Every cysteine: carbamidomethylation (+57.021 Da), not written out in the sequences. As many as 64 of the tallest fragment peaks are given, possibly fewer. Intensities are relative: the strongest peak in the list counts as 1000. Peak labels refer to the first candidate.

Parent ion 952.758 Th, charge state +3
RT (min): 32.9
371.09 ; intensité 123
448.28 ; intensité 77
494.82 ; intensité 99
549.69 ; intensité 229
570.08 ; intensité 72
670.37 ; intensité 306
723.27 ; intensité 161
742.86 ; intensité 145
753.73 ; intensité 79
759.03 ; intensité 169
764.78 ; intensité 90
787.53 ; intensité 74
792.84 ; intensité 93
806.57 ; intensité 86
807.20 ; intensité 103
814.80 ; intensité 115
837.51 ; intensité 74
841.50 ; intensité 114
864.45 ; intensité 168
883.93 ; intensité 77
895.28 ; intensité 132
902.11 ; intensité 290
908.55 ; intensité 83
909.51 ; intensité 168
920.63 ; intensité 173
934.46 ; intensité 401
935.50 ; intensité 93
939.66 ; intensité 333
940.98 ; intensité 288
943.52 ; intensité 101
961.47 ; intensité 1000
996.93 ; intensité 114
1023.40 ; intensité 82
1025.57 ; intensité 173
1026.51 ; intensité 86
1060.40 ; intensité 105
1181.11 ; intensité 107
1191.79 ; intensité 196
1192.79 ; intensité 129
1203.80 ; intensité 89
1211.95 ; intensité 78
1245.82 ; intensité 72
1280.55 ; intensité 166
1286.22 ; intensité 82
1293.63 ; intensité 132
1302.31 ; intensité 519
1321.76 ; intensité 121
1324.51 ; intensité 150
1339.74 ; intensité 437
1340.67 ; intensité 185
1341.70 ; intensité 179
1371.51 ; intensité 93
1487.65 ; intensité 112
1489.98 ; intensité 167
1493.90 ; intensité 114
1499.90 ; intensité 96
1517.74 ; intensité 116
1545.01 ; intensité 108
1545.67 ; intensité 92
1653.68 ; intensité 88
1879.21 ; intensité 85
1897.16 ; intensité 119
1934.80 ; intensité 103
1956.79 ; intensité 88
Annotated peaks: y4 448.28, y14²⁺ 670.37, y17²⁺ 806.57, y9 864.45, y30³⁺ 920.63, b21-H2O²⁺ or b11-H2O 939.66, y10-H2O 943.52, y10 961.47, b22²⁺ 996.93, b23²⁺ 1025.57, b14 1245.82, y29²⁺ 1302.31, y14 1339.74, y14 isotope 1340.67, b17 1517.74, b19-H2O 1653.68
Possible identities:
  PRPGSGSSSGSSNSGSQPGSHPGSQSGSGER	90%
Elemental formula: C109H174N42O49; Cleavages seen: 8 of 30; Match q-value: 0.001; Termini: one end was not made by the enzyme; Order taken from the database: P3-S14, G15-Q17, P18-H21, S24-G27, S28-R31

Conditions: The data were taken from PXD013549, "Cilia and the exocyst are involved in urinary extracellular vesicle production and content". Sample origin: Canis lupus familiaris. Sample details: strain: MDCK; material: extracellular vesicles from conditioned medium; medium: MEM with 5% exosome-depleted FBS; extract: ultracentrifugation pellet, tryptic digest. Proteins were subjected to digestion with trypsin. Source instrument: LTQ Orbitrap Elite. Fragment m/z values are accurate only to about 0.5.